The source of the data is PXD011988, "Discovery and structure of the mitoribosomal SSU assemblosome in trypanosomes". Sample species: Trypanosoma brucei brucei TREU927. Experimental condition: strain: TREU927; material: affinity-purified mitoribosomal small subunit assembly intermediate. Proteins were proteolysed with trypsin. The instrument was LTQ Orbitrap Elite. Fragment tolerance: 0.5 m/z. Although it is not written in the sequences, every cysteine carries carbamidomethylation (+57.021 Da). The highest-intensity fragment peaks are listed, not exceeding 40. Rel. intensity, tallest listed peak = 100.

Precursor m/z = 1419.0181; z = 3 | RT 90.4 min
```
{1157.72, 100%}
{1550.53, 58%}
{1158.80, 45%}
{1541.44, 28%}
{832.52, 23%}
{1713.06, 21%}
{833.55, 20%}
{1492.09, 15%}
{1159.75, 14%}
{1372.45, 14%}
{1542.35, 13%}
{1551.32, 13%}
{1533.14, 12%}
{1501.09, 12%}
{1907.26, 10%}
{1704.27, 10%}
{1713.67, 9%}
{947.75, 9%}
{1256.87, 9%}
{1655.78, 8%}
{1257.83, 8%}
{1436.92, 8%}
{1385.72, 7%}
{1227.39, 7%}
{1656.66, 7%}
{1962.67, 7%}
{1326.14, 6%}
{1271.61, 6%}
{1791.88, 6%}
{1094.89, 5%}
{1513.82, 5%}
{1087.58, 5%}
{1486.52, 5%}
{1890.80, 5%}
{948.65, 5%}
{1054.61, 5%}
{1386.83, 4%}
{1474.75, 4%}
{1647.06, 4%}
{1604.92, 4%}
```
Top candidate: EANHLN[Deamidated]GTCICFGQVADGLDVVQEIEQVPIDPSGFPSLK (toss-up, 40%); alternatively EAN[Deamidated]HLNGTCICFGQVADGLDVVQEIEQVPIDPSGFPSLK (long shot, 10%); alternatively EANHLNGTCICFGQVADGLDVVQEIEQVPIDPSGFPSLK via the M+1 peak (long shot, 5%)
Measured neutral mass: 4254.032 Da
Interpreted peaks for the leading candidate:
- y8, 832.52
- y9 +D, 947.75
- y11 +PI, 1157.72
- y12 +V, 1256.87
- y14 +EQ, 1513.82
- b11, 1271.61
- b20(2+), 1087.58
- y9 iso1, 948.65
- y11 iso1, 1158.80
- y12 iso1, 1257.83